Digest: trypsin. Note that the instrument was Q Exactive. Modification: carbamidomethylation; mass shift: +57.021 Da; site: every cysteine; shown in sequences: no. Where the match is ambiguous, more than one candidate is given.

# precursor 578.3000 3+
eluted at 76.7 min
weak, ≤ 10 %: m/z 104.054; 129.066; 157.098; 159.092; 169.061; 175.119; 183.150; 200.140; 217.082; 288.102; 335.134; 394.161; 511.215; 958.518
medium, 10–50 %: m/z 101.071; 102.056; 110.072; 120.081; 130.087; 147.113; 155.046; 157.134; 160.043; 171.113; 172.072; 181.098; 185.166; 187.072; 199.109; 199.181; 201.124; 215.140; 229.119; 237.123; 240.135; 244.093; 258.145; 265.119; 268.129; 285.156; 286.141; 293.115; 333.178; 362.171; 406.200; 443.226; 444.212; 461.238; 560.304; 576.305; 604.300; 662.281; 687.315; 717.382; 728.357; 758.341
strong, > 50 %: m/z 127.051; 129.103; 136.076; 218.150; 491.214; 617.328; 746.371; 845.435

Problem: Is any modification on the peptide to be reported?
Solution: No, nothing to report.

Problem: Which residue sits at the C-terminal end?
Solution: Lysine (K).

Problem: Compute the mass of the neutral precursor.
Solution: It is 1731.878 Da, since (m/z − 1.00728) × 3 gives that value.

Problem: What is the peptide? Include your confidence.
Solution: GNPTYELLVEGVQDAK 0.99

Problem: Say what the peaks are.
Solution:
147.113 → y1
218.150 → y2
333.178 → y3
461.238 → y4
560.304 → y5
617.328 → y6
746.371 → y7
845.435 → y8
958.518 → y9
172.072 → b2
662.281 → b6
129.103 → y1-H2O
130.087 → y1-NH3
200.140 → y2-H2O
201.124 → y2-NH3
443.226 → y4-H2O
444.212 → y4-NH3
728.357 → y7-H2O
155.046 → b2-NH3
758.341 → b7-NH3
157.098 → int GV
169.061 → int EG-H2O
171.113 → int PT-CO
181.098 → int PT-H2O
187.072 → int EG
199.109 → int PT
229.119 → int VE
237.123 → int TY-CO
244.093 → int QD
265.119 → int TY
268.129 → int VEG-H2O
285.156 → int GVQ
286.141 → int VEG
293.115 → int YE
362.171 → int PTY
394.161 → int TYE
406.200 → int YEL
491.214 → int PTYE
604.300 → int PTYEL
717.382 → int PTYELL
101.071 → immonium Q
102.056 → immonium E
136.076 → immonium Y